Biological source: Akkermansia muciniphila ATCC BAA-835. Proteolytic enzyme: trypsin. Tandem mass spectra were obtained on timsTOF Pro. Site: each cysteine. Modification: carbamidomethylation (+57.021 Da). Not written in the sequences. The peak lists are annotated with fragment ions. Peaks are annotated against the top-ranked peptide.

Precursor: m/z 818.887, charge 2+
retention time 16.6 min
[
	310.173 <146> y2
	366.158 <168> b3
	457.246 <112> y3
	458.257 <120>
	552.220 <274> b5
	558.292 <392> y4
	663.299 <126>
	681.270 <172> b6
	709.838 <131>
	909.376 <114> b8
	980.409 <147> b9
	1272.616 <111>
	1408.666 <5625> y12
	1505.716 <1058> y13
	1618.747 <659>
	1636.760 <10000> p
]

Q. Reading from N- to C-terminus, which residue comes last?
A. Lysine, i.e. K.

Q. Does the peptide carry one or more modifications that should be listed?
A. No, nothing to report.

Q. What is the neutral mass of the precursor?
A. With 1.00728 as the proton mass, (m/z − 1.00728) × 2 = 1635.759 Da.

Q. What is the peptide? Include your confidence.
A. {"MPHGEELDAVTFYK": "very high"}

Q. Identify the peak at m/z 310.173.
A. m/z 310.173 represents y2, namely the last 2 residues (YK), charge 1+.

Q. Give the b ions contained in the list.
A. b3, b5, b6, b8 and b9.